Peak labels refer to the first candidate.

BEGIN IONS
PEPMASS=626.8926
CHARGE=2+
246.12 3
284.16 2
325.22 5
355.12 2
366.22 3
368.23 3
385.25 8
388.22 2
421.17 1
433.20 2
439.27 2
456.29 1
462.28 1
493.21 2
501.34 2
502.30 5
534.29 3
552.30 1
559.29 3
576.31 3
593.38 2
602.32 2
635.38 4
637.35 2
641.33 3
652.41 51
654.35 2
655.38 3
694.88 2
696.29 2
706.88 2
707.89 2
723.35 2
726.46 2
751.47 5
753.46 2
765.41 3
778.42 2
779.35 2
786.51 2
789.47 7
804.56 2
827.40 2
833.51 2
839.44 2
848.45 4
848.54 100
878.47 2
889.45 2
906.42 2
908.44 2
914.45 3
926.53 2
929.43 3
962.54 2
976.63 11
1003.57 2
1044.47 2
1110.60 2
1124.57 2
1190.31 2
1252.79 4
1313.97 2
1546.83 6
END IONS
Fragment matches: 385.25 is y3 | 652.41 is y6 | 848.54 is y8 | 976.63 is y9 | 502.30 is b4 | 368.23 is y3-NH3 | 635.38 is y6-NH3 | 388.22 is b3-NH3 | 325.22 is int KPV
Match: YLKPVPGLPLR
Match confidence: very strong, 99%
Modified residues: none
Error: +0.3 ppm
Share of listed intensity explained: 60%
Bonds covered: 5 of 10
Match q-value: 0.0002
Source protein: PDZ domain-containing protein 8 (Pdzd8, B9EJ80)
Position in protein: 47-57
Organism: Mus musculus
Precursor neutral mass: 1251.771 Da

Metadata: Sampled organism(s): Mus musculus. Sample details: material: sperm from caudal epididymis; time: 8 weeks old; multiplexed genotypes: Tmem232 knockout and wild type. Protein cleavage by trypsin. What were the spectra measured on? timsTOF Pro. Processing: isotope clusters collapsed and converted to charge 1; other peaks left as measured.